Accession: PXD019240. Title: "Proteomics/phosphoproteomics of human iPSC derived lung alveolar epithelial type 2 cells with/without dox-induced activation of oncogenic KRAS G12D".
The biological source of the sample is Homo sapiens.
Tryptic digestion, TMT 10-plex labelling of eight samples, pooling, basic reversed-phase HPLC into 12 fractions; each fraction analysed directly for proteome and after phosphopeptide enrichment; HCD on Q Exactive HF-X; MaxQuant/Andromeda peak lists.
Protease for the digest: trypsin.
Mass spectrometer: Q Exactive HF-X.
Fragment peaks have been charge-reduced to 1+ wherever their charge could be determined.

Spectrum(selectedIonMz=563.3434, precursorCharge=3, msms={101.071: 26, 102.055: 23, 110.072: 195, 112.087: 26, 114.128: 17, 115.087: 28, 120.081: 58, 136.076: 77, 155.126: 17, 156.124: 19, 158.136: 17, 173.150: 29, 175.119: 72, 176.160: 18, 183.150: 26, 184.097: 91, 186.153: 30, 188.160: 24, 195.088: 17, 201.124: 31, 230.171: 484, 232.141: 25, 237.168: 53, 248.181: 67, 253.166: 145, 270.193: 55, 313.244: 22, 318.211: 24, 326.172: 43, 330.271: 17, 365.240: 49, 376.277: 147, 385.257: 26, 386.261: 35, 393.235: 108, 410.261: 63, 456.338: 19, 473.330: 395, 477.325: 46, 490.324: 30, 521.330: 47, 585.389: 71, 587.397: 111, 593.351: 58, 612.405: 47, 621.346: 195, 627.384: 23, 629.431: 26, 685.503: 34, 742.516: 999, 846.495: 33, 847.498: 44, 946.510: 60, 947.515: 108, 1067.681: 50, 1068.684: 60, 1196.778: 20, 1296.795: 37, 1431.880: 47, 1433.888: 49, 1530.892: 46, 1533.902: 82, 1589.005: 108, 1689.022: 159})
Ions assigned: 376.277 = y1 +K[+229.1629] | 473.330 = y2 +P | 237.168 = y2++ | 629.431 = y3 +R | 742.516 = y4 +L | 1067.681 = y7 +PLD | 393.235 = b1 +[+229.1629]-Y | 621.346 = b2 +K[+100.0160] | 946.510 = b5 +PLD | 612.405 = y3-NH3 | 365.240 = a1 | 593.351 = a2 | 270.193 = LR internal | 326.172 = K[+100.0160]P internal | 112.087 = immonium R-NH3 | 136.076 = immonium Y | 230.171 = whole tag | 1068.684 = y7 M+1
Possible peptides:
  [+229.1629]-YK[+100.0160]PLDLRPK[+229.1629] - high
Mods: a TMT 6/10/11-plex tag on the N-terminus, succinylation on K2 and a TMT 6/10/11-plex tag on K9
Precursor mass error: +0.6 ppm
Matched intensity: 56%
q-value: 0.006
Protein: Large ribosomal subunit protein uL29 (RPL35, P42766)
Order not fixed by the main ion series: P3-D5